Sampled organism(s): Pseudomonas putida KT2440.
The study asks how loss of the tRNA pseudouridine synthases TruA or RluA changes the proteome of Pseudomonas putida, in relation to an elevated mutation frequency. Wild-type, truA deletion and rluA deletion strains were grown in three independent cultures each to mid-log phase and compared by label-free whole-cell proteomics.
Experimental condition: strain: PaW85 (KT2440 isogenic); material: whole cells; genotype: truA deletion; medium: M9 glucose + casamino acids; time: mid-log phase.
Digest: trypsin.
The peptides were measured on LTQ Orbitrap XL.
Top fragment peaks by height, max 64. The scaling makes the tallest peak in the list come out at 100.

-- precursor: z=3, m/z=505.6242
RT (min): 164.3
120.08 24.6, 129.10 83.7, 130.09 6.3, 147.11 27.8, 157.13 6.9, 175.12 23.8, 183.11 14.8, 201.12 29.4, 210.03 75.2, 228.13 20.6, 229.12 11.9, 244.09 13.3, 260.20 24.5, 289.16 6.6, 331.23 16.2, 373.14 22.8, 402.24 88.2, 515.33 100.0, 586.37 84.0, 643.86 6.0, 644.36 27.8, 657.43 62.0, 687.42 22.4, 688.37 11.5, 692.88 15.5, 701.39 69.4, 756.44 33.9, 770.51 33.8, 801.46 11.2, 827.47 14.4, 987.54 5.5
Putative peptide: INEEMKIAAAIALK (firm, 99%)
Chemical formula: C67H119N17O20S | Monoisotopic mass: 1513.8538 Da | Error: -2.0 ppm | Matched intensity: 53% | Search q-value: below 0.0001 | Protein's organism: Pseudomonas putida | Neutral mass: 1513.851 Da
Labelled peaks:
120.08 24.6 none, 129.10 83.7 y1-H2O, 130.09 6.3 y1-NH3, 147.11 27.8 y1, 157.13 6.9 none, 175.12 23.8 none, 183.11 14.8 none, 201.12 29.4 none, 210.03 75.2 none, 228.13 20.6 b2, 229.12 11.9 none, 244.09 13.3 internal NE, 260.20 24.5 y2, 289.16 6.6 none, 331.23 16.2 y3, 373.14 22.8 internal NEE, 402.24 88.2 none, 515.33 100.0 y10^2, 586.37 84.0 none, 643.86 6.0 none, 644.36 27.8 y12^2, 657.43 62.0 y7, 687.42 22.4 none, 688.37 11.5 none, 692.88 15.5 y13-NH3^2, 701.39 69.4 y13^2, 756.44 33.9 none, 770.51 33.8 y8, 801.46 11.2 none, 827.47 14.4 none, 987.54 5.5 none